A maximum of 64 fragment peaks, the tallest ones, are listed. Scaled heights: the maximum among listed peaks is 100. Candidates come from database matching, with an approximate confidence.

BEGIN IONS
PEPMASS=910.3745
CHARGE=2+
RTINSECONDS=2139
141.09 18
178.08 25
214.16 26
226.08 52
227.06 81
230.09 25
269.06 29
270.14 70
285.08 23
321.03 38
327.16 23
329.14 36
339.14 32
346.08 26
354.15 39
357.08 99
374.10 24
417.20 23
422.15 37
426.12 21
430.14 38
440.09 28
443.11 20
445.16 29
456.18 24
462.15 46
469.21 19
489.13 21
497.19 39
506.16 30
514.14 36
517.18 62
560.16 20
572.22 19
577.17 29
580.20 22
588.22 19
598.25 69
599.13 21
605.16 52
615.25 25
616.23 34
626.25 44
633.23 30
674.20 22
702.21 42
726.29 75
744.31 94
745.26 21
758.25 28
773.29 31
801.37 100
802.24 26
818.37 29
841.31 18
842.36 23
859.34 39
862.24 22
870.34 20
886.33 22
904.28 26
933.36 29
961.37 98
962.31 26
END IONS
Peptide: VGGAC(cam)C(cam)PVC(cam)PGDSTGTQP (fairly high)
Modified residues: carbamidomethylation on C5, carbamidomethylation on C6 and carbamidomethylation on C9
Monoisotopic mass: 1818.7335 Da
Precursor mass error: +0.5 ppm
Matched intensity: 32%
Bond coverage: 7 of 17
Precursor neutral mass: 1818.734 Da
What each peak is:
859.34 → y9
214.16 → b3 +VGG
285.08 → b4 +A
445.16 → b5 +C(cam)
605.16 → b6 +C(cam)
702.21 → b7 +P
801.37 → b8 +V
961.37 → b9 +C(cam)
226.08 → y2-H2O
327.16 → y3-H2O
572.22 → y6-H2O
841.31 → y9-H2O
842.36 → y9-NH3
417.20 → a5
577.17 → a6
674.20 → a7
773.29 → a8
933.36 → a9
802.24 → b8 iso1
962.31 → b9 iso1

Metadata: The protease used was trypsin. The spectra were recorded with HCD fragmentation. Fragment tolerance: 0.5 m/z.